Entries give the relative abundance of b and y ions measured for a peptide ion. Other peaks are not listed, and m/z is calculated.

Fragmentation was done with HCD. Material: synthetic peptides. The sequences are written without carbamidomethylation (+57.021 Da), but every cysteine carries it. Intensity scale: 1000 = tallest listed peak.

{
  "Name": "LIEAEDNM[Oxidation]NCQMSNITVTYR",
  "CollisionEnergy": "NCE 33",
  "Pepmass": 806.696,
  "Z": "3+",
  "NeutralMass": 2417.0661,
  "mz": [175.119, 227.175, 338.182, 356.218, 427.255, 439.230, 538.298, 556.298, 639.346, 671.325, 752.430, 866.473, 932.403, 953.505, 1046.446, 1084.546, 1212.604],
  "intensity": [583, 476, 115, 200, 82, 438, 270, 61, 998, 54, 290, 457, 69, 1000, 66, 574, 245],
  "label": ["y1", "b2", "y2", "b3", "b4", "y3", "y4", "b5", "y5", "b6", "y6", "y7", "b8", "y8", "b9", "y9", "y10"]
}

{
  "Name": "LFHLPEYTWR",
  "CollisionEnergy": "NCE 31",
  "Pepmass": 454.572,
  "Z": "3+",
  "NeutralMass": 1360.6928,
  "mz": [175.119, 231.627, 256.155, 261.160, 304.681, 361.198, 398.219, 426.206, 462.246, 511.303, 551.277, 608.355, 624.812, 625.309, 737.398, 754.352, 851.405, 900.461, 964.489, 1001.509],
  "intensity": [306, 85, 42, 5, 84, 451, 1000, 318, 866, 375, 14, 202, 80, 802, 208, 131, 435, 44, 129, 10],
  "label": ["y1", "y3++", "b4++", "b2", "b5++", "y2", "b3", "y6++", "y3", "b4", "y8++", "b5", "y9++", "y4", "b6", "y5", "y6", "b7", "y7", "b8"]
}

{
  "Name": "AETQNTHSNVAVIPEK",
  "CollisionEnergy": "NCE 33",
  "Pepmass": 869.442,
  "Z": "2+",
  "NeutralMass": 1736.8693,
  "mz": [147.113, 276.155, 373.208, 486.292, 956.541, 1082.486, 1153.523, 1252.592, 1365.676],
  "intensity": [255, 116, 1000, 120, 164, 151, 262, 466, 267],
  "label": ["y1", "y2", "y3", "y4", "y9", "b10", "b11", "b12", "b13"]
}

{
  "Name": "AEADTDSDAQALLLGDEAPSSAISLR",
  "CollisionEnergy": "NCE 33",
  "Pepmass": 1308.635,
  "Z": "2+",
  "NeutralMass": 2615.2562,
  "mz": [175.119, 201.087, 272.124, 288.203, 375.235, 387.151, 603.226, 646.388, 805.285, 830.473, 876.322, 901.510, 1004.380, 1030.553, 1075.417, 1145.580, 1188.501, 1202.601, 1301.586, 1315.685, 1428.769, 1541.853, 1612.891],
  "intensity": [240, 111, 82, 67, 327, 59, 61, 63, 58, 604, 81, 319, 78, 361, 66, 141, 73, 1000, 63, 695, 493, 222, 228],
  "label": ["y1", "b2", "b3", "y2", "y3", "b4", "b6", "y6", "b8", "y8", "b9", "y9", "b10", "y10", "b11", "y11", "b12", "y12", "b13", "y13", "y14", "y15", "y16"]
}

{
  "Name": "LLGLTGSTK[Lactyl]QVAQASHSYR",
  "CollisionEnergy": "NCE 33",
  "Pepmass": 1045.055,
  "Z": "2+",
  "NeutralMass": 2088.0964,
  "mz": [175.119, 227.175, 284.197, 562.273, 649.305, 720.342, 848.401, 919.438, 1018.506, 1146.565, 1346.681, 1447.729, 1534.761, 1591.782, 1692.830],
  "intensity": [436, 300, 729, 209, 355, 424, 354, 1000, 449, 490, 420, 175, 270, 414, 440],
  "label": ["y1", "b2", "b3", "y4", "y5", "y6", "y7", "y8", "y9", "y10", "y11", "y12", "y13", "y14", "y15"]
}

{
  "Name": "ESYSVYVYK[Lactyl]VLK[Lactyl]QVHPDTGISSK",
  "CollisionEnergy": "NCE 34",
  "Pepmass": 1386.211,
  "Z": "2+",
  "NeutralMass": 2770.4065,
  "mz": [147.113, 321.177, 566.246, 592.330, 729.309, 804.410, 941.469, 1040.537, 1168.596, 1169.584, 1368.712, 1481.796, 1580.864, 1780.980, 1944.044],
  "intensity": [51, 217, 85, 294, 128, 1000, 339, 166, 143, 116, 345, 344, 225, 134, 137],
  "label": ["y1", "y3", "b5", "y6", "b6", "y8", "y9", "y10", "y11", "b19++", "y12", "y13", "y14", "y15", "y16"]
}

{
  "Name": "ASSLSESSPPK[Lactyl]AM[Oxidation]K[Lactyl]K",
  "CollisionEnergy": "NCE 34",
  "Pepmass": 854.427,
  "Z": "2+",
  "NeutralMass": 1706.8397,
  "mz": [147.113, 159.076, 246.108, 347.229, 359.193, 446.225, 480.265, 494.264, 565.301, 846.384, 862.470, 959.523, 1046.555, 1133.587, 1262.630, 1349.662],
  "intensity": [59, 57, 120, 114, 41, 38, 122, 155, 161, 38, 130, 1000, 218, 160, 115, 212],
  "label": ["y1", "b2", "b3", "y2", "b4", "b5", "y7++", "y3", "y4", "b9", "y6", "y7", "y8", "y9", "y10", "y11"]
}

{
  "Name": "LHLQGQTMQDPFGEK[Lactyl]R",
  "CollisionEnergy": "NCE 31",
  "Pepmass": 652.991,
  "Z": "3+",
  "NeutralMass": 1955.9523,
  "mz": [175.119, 251.150, 281.153, 339.190, 354.687, 364.234, 375.235, 403.214, 455.234, 460.727, 492.293, 504.278, 549.314, 561.299, 625.303, 677.373, 708.367, 778.421, 797.370, 805.420, 909.461, 920.447, 922.441, 1037.520, 1048.506, 1152.547],
  "intensity": [241, 156, 78, 9, 26, 111, 209, 249, 15, 20, 145, 52, 66, 288, 15, 109, 214, 215, 147, 1000, 18, 230, 6, 22, 186, 125],
  "label": ["y1", "b2", "y4++", "b6++", "y5++", "b3", "y2", "y6++", "b8++", "y7++", "b4", "y3", "b5", "y4", "b11++", "b6", "y5", "b7", "y13++", "y6", "b8", "y7", "y15++", "b9", "y8", "b10"]
}

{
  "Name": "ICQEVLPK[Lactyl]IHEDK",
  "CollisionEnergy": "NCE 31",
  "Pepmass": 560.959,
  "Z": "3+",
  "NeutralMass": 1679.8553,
  "mz": [147.113, 196.095, 262.140, 391.182, 469.751, 526.293, 528.241, 531.223, 575.827, 577.318, 630.292, 640.348, 641.325, 704.378, 743.376, 784.393, 841.441, 938.494, 1051.578, 1150.647, 1279.689],
  "intensity": [1000, 13, 553, 221, 818, 241, 270, 112, 3, 6, 39, 106, 207, 8, 68, 34, 108, 907, 167, 134, 45],
  "label": ["y1", "y3++", "y2", "y3", "y7++", "y8++", "y4", "b4", "y9++", "b9++", "b5", "y10++", "y5", "y11++", "b6", "y12++", "y6", "y7", "y8", "y9", "y10"]
}

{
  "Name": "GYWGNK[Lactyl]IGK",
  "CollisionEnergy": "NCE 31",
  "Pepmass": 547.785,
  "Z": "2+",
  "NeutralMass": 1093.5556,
  "mz": [147.113, 204.134, 221.092, 317.218, 407.171, 437.743, 446.222, 464.193, 517.334, 519.274, 578.236, 631.377, 688.399, 778.352, 874.478, 891.436, 948.457, 1037.542],
  "intensity": [130, 426, 183, 231, 21, 173, 1, 22, 124, 40, 2, 107, 1000, 7, 578, 12, 15, 1],
  "label": ["y1", "y2", "b2", "y3", "b3", "y7++", "b7++", "b4", "y4", "y8++", "b5", "y5", "y6", "b6", "y7", "b7", "b8", "y8"]
}